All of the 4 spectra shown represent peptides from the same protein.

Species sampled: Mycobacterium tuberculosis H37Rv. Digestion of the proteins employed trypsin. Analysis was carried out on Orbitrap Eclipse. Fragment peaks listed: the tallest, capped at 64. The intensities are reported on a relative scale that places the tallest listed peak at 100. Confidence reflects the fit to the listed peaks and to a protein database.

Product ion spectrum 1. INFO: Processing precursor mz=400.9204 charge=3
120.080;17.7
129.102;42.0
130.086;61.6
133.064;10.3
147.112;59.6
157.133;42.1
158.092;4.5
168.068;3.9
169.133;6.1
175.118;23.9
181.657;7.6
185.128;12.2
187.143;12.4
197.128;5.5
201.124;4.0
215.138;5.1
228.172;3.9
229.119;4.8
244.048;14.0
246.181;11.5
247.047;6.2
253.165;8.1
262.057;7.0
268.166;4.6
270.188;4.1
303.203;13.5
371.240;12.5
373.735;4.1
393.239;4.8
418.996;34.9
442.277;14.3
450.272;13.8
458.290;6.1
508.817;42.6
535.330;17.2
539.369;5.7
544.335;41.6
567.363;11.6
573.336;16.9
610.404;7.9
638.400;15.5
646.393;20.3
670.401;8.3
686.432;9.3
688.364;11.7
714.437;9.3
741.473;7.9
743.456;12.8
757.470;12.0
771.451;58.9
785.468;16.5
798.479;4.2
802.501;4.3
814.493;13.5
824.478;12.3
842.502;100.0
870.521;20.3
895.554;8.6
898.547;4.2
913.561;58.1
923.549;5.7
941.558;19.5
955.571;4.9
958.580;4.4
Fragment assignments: {"120.080": "imm(F)", "129.102": "y1-H2O", "130.086": "y1-NH3", "147.112": "y1", "157.133": "a2", "185.128": "b2", "228.172": "y2-H2O", "246.181": "y2", "268.166": "b3-H2O", "303.203": "y3", "371.240": "internal TLR", "393.239": "y7-NH3²⁺", "442.277": "internal ATLR", "450.272": "y4", "458.290": "y8²⁺", "508.817": "y9²⁺", "535.330": "y10-H2O²⁺", "544.335": "y10²⁺", "646.393": "y6", "785.468": "y7-NH3", "802.501": "y7", "898.547": "b8", "955.571": "b9"}
Top hit: LATLRPVFGVK, 0.99

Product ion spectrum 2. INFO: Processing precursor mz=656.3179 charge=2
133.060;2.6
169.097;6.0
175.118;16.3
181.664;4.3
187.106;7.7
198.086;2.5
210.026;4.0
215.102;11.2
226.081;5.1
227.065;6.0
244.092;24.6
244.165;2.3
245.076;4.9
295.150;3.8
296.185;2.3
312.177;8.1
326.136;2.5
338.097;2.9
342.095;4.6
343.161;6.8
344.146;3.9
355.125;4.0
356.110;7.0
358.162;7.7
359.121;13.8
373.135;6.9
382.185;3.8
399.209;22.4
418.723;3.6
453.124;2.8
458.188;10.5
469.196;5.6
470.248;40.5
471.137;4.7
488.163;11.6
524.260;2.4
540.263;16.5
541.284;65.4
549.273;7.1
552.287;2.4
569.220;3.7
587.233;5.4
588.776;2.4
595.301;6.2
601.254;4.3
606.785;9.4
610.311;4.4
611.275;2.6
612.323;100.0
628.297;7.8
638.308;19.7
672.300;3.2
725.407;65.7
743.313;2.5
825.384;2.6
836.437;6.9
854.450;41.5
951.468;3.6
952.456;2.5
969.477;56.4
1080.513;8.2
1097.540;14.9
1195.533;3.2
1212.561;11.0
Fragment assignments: {"175.118": "y1", "187.106": "a2", "215.102": "b2", "227.065": "internal DE-H2O", "244.092": "internal DQ", "245.076": "internal DE", "295.150": "y2-NH3", "312.177": "y2", "326.136": "b3-NH3", "343.161": "b3", "355.125": "internal QDE-H2O", "358.162": "internal DEL", "359.121": "internal DQD", "373.135": "internal QDE", "382.185": "y3-NH3", "399.209": "y3", "418.723": "y8-H2O²⁺", "458.188": "b4", "470.248": "y4", "488.163": "internal DQDE", "524.260": "y5-NH3", "540.263": "y10-H2O²⁺", "541.284": "y5", "549.273": "y10²⁺", "569.220": "b5-H2O", "587.233": "b5", "595.301": "y6-NH3", "606.785": "y11²⁺", "612.323": "y6", "725.407": "y7", "836.437": "y8-H2O", "854.450": "y8", "951.468": "y9-H2O", "952.456": "y9-NH3", "969.477": "y9", "1080.513": "y10-NH3", "1097.540": "y10", "1195.533": "y11-NH3", "1212.561": "y11"}
Top hit: VDQDELAAASHR, 0.99

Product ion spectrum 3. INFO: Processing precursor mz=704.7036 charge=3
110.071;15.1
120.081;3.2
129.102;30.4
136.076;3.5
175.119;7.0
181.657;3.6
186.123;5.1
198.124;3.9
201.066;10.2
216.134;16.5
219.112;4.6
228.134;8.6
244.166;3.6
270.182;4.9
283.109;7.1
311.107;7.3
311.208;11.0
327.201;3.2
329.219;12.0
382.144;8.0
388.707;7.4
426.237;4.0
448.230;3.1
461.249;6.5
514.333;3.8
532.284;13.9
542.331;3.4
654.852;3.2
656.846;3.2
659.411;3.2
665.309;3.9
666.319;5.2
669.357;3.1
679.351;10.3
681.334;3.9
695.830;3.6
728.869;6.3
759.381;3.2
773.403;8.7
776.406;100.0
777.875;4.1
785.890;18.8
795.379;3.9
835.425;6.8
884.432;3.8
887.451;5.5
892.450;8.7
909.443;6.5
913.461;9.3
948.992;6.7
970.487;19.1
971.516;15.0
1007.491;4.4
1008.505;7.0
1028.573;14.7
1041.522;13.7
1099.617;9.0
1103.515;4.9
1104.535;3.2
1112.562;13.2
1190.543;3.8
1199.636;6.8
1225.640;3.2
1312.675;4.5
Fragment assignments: {"110.071": "imm(H)", "120.081": "imm(F)", "175.119": "y1", "198.124": "b2-H2O", "216.134": "b2", "219.112": "internal FA", "228.134": "internal LN", "311.208": "b3-H2O", "327.201": "internal LNV", "329.219": "b3", "388.707": "y8²⁺", "426.237": "b4-NH3", "448.230": "y9-H2O²⁺", "461.249": "y5", "514.333": "a5", "532.284": "y6", "542.331": "b5", "656.846": "y14²⁺", "679.351": "y7", "728.869": "y16²⁺", "759.381": "y8-NH3", "776.406": "y8", "785.890": "y17²⁺", "835.425": "y18²⁺", "887.451": "b9", "892.450": "y19²⁺", "913.461": "y9", "948.992": "y20²⁺", "970.487": "y10", "1041.522": "y11", "1112.562": "y12", "1199.636": "b13", "1225.640": "y13", "1312.675": "y14"}
Top hit: SKLNVNGSSLAAGHPFAATGGR, 0.99
Looks chimeric with: M[Oxidation]YAGPGSASLVAAAK/2 at m/z 705.36, with b2 311.107, b3 382.144, y7 659.411, y12 1028.573, y13 1099.617

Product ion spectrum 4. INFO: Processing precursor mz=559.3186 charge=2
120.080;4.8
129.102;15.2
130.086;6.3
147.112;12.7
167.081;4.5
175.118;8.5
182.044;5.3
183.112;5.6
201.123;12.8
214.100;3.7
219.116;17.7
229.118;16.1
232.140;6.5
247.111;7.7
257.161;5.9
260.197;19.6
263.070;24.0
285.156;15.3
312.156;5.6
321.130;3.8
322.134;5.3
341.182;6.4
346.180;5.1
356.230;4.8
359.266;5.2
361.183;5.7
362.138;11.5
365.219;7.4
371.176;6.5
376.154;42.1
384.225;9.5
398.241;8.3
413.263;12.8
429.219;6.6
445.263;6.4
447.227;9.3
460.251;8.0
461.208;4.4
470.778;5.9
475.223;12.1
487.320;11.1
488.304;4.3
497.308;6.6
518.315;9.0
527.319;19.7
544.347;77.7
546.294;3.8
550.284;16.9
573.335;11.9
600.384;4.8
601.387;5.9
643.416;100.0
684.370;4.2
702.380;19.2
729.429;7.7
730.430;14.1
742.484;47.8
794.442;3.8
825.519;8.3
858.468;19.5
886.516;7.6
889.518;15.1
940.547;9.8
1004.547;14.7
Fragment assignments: {"129.102": "y1-H2O", "130.086": "y1-NH3", "147.112": "y1", "201.123": "a2", "219.116": "internal M[Oxidation]V-CO", "229.118": "b2", "247.111": "internal M[Oxidation]V", "260.197": "y2", "263.070": "internal DM[Oxidation]", "285.156": "internal VGGA", "312.156": "b3-CH4SO", "346.180": "internal M[Oxidation]VV", "359.266": "y3", "362.138": "internal DM[Oxidation]V", "376.154": "b3", "413.263": "y9-CH4SO²⁺", "445.263": "y9²⁺", "447.227": "a4", "461.208": "internal DM[Oxidation]VV", "475.223": "b4", "487.320": "y5", "527.319": "y6-NH3", "544.347": "y6", "643.416": "y7", "742.484": "y8", "794.442": "b9-CH4SO", "825.519": "y9-CH4SO", "889.518": "y9", "940.547": "y10-CH4SO", "1004.547": "y10"}
Top hit: LDM[Oxidation]VVGGAVLK, 0.99
Looks chimeric with: QMGVELVEGR/2 at m/z 559.29, with y1 175.118, y2 232.140, y3 361.183, y4 460.251, y5 573.335, y6 702.380, y8 858.468

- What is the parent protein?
  Probable acetyl-CoA acyltransferase FadA2 (3-ketoacyl-CoA thiolase) (Beta-ketothiolase) (fadA2, O86361).

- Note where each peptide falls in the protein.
  LDMVVGGAVLK (59-69), VDQDELAAASHR (199-210), LATLRPVFGVK (246-256), SKLNVNGSSLAAGHPFAATGGR (377-398).

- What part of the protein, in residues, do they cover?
  That is 56 of 440 residues, so 13%.